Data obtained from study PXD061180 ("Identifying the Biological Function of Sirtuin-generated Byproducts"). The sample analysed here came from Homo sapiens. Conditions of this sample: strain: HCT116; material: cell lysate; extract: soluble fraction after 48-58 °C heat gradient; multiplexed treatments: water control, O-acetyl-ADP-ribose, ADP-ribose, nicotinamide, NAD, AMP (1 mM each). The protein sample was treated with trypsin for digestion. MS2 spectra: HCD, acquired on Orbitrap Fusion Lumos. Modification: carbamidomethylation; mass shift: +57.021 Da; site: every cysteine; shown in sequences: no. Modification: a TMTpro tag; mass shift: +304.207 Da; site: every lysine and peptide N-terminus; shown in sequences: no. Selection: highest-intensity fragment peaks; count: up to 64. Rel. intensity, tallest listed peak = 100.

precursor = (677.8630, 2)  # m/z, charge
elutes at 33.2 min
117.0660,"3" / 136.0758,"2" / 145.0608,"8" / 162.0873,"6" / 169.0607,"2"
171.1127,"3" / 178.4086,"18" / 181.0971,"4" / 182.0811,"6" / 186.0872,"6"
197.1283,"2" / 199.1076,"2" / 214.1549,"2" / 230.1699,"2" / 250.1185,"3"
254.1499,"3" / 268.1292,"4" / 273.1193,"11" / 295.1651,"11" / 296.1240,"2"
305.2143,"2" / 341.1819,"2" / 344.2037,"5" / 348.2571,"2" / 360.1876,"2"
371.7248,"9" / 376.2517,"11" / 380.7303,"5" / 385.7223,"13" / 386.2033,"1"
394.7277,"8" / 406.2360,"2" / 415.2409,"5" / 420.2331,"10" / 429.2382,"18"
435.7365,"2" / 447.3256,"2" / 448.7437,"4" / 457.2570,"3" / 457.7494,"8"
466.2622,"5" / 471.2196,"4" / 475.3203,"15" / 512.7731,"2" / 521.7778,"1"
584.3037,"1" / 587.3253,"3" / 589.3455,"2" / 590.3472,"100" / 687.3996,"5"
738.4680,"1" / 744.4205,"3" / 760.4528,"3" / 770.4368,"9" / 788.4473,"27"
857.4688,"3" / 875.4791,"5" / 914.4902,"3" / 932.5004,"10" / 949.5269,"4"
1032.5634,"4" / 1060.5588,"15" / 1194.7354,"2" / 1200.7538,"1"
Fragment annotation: y1 (182.08); y2 (295.17); b1 (376.25); b2 (475.32); b3 (590.35); b4 (687.40); b5 (788.45); b6 (875.48); b7 (932.50); b8 (1060.56); b5-H2O (770.44); b6-H2O (857.47); b7-H2O (914.49); a1 (348.26); a2 (447.33); a5 (760.45); a8 (1032.56); internal-SG-CO (117.07); internal-SG (145.06); internal-PT-CO (171.11); internal-PT-H2O (181.10); internal-GQ (186.09); internal-PT (199.11); internal-SGQ (273.12); internal-SGQL (386.20); internal-PTSGQ (471.22); internal-PTSGQL (584.30); imm(Y) (136.08); cleaved tag (305.21)
Interpretation: AVDPTSGQLY [99%]
PTMs: only the fixed ones
Molecular formula: C54[13C]7H96N12[15N]2O20
Explained intensity: 63%
Cleavages seen: 9 of 9
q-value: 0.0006
Protein: Nuclear pore membrane glycoprotein 210 (NUP210, Q8TEM1)
Species: Homo sapiens
Neutral mass: 1353.711 Da
Order taken from the database: none